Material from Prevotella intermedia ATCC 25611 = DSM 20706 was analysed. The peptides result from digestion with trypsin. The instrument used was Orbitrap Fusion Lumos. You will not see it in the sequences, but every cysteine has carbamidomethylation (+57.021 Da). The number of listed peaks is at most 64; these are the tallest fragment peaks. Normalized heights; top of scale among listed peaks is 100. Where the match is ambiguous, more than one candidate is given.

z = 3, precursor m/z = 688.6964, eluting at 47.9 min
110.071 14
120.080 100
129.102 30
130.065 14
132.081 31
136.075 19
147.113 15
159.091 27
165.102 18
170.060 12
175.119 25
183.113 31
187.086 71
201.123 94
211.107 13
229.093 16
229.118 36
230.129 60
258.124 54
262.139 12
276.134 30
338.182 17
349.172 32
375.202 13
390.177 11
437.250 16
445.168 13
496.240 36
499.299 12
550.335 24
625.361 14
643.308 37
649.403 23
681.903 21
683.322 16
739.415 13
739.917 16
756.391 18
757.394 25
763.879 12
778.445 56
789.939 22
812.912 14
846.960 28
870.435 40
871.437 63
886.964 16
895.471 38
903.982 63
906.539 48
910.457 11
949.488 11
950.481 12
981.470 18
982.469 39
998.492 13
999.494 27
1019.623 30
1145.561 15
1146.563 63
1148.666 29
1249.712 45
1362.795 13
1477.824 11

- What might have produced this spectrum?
  AWNNTDLTELKEVLVYR (confidence 99%)

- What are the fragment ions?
  y15^2+ at 903.982; a2 at 230.129; y6 at 778.445; b2 at 258.124; y7 at 906.539; y10 at 1249.712; y15-17^2+ at 895.471; y8 at 1019.623; y9 at 1148.666; y14^2+ at 846.960; immonium W at 159.091; y1 at 175.119; y4 at 550.335; y5 at 649.403; y13^2+ at 789.939; y11^2+ at 681.903; immonium Y at 136.075; y2 at 338.182; y3 at 437.250; y12^2+ isotope at 739.917; y10^2+ at 625.361; y11 at 1362.795; y12^2+ at 739.415; internal-NNTD at 445.168; y12 at 1477.824
Likely co-fragmented peptide: EVFQNLFFSDK/2 at m/z 687.34, with y1 at 147.113; b2 at 229.118; y2 at 262.139; y3 at 349.172; y4 at 496.240; y5 at 643.308; y6 at 756.391; y7 at 870.435; y8 at 998.492; y9 at 1145.561